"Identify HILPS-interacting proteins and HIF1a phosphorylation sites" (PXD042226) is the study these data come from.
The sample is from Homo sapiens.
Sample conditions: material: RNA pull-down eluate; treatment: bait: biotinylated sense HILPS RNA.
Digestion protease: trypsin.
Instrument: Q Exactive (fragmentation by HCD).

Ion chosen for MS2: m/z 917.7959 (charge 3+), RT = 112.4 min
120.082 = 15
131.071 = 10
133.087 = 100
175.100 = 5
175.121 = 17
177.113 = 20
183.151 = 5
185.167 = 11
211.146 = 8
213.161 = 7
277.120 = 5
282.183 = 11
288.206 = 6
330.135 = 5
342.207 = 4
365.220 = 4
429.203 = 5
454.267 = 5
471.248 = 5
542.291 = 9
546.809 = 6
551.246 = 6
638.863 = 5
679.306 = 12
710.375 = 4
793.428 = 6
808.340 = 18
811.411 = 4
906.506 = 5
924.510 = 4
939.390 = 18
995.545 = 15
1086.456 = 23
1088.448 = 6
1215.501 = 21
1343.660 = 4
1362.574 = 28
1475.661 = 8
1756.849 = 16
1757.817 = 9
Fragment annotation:
m/z 175.121: y1 +R
m/z 288.206: y2 +I
m/z 939.390: y7
m/z 1086.456: y8 +F
m/z 1215.501: y9 +E
m/z 1362.574: y10 +F
m/z 1475.661: y11 +I
m/z 1756.849: y14 +PLA
m/z 213.161: b2 +IV
m/z 342.207: b3 +E
m/z 471.248: b4 +E
m/z 542.291: b5 +A
m/z 710.375: b7 +PA
m/z 811.411: b8 +T
m/z 924.510: b9 +I
m/z 995.545: b10 +A
m/z 906.506: b9-H2O
m/z 185.167: a2
m/z 183.151: internal PL-CO
m/z 211.146: internal PL
m/z 277.120: internal FE
m/z 282.183: internal IAP
m/z 429.203: internal VEEA
m/z 454.267: internal PATIA
m/z 120.082: F immonium
Suggested sequence: IVEEAPATIAPLAIFEFM(diox)EQC(cam)AIR (90%)
Molecular formula: C123H195N29O38S2; Calculated monoisotopic mass: 2750.3659 Da; Precursor mass error: -0.0 ppm; Intensity explained: 54%; Bonds covered: 15 of 23; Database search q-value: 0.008; Protein's organism: Homo sapiens; Measured neutral mass: 2750.366 Da; Order not fixed by the main ion series: I1-V2, P6-A7, P11-A13, M18-A22